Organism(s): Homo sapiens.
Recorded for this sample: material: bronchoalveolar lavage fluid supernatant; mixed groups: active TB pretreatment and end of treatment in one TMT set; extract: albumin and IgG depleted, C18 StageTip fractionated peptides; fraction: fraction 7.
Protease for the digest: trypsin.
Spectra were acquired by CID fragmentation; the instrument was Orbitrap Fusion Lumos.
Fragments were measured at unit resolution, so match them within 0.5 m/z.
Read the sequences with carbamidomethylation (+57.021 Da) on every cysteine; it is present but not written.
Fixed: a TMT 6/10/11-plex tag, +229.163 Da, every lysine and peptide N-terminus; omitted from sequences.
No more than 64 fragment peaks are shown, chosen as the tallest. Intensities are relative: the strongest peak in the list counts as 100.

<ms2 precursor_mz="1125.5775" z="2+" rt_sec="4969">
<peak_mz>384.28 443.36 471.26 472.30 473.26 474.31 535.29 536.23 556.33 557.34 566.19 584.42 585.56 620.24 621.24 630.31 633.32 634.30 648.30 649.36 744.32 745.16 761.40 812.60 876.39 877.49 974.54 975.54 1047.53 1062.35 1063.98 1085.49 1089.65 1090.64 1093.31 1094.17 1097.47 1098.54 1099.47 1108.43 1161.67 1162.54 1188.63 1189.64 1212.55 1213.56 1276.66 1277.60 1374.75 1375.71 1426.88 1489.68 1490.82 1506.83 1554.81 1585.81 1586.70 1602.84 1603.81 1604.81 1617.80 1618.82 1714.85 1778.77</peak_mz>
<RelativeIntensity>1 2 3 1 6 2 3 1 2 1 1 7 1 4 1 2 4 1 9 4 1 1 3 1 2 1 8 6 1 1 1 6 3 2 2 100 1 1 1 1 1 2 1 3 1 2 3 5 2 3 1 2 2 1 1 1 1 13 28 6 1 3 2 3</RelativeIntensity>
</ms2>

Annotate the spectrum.
  473.26 y2
  633.32 y3
  761.40 y4
  974.54 y6
  1089.65 y7
  1602.84 y11
  535.29 b3
  648.30 b4
  1276.66 b9
  1617.80 b12
  620.24 a4
  474.31 y2 isotope
  536.23 b3 isotope
  634.30 y3 isotope
  649.36 b4 isotope
  1090.64 y7 isotope

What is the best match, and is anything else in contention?
AM[Oxidation]SIPMWVDNVQCPK [99%]

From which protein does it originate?
Scavenger receptor cysteine-rich type 1 protein M130 (CD163, Q86VB7), residues 883 to 897.

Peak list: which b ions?
b3, b4, b9 and b12.